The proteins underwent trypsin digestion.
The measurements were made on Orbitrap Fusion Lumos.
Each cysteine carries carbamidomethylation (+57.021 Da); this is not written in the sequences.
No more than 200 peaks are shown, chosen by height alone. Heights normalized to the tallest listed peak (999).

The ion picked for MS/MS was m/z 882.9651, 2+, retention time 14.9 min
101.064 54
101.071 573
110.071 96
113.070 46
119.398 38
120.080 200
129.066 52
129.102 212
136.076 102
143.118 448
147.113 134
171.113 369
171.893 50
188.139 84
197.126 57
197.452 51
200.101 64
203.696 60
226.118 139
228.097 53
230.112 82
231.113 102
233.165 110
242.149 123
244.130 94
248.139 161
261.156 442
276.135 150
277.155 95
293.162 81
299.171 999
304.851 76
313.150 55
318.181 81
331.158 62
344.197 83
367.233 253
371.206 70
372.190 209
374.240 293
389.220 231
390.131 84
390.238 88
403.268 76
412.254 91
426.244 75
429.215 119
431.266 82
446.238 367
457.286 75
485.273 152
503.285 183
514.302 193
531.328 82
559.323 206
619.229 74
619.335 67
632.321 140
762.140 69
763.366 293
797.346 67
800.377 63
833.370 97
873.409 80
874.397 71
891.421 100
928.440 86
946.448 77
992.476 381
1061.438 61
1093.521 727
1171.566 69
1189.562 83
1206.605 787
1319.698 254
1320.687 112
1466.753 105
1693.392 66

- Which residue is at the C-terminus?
  K = lysine.

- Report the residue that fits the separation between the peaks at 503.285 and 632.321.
  The observed gap, 129.036, agrees with the residue mass of glutamate (E), 129.043.

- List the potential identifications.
  GLQFLLTTQMEELNK 0.99

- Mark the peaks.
  imm(Q) 101.071, imm(F) 120.080, y1-H2O 129.102, a2 143.118, y1 147.113, b2 171.113, int TQ 230.112, int LQ 242.149, y2-NH3 244.130, int QF-CO 248.139, y2 261.156, int QF 276.135, b3 299.171, y3 374.240, int LQF 389.220, int MEE 390.131, b4-NH3 429.215, b4 446.238, y4-H2O 485.273, y4 503.285, a5 531.328, b5 559.323, y5 632.321, y6 763.366, y7-H2O 873.409, y7-NH3 874.397, y7 891.421, y8 992.476, y9 1093.521, y10 1206.605, y11 1319.698, y12 1466.753